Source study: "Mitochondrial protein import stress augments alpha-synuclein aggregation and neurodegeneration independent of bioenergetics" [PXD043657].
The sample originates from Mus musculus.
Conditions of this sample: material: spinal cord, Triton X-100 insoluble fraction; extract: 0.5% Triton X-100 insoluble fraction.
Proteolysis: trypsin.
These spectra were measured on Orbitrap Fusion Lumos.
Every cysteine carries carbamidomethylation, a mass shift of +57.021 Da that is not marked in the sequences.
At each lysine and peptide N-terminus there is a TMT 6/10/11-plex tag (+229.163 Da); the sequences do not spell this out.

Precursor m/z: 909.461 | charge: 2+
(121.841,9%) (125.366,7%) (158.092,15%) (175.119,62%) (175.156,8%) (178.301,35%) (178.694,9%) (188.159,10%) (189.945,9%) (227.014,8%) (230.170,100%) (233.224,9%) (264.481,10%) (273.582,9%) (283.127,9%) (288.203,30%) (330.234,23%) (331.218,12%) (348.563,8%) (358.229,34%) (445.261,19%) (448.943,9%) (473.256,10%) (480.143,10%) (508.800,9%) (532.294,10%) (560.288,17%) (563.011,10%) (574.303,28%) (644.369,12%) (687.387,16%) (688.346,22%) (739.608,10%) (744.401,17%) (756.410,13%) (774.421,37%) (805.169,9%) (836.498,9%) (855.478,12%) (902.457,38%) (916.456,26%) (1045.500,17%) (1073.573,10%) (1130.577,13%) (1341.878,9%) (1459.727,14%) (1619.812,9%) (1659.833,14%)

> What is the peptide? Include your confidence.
{"ENSQLDEENLELR": 0.99}

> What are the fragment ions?
mz,ion
158.092,y1-NH3+
175.119,y1+
230.170,whole tag
288.203,y2+
331.218,a1+
445.261,a2+
473.256,b2+
532.294,a3+
560.288,b3+
644.369,y5+
688.346,b4+
902.457,y7+
916.456,b6+
1045.500,b7+
1130.577,y9+
Probable second peptide in the scan: QSELSVAEQEQALR (2+, m/z 908.99): b3+ 574.303, b4+ 687.387, y6+ 744.401, b5+ 774.421, b8+ 1073.573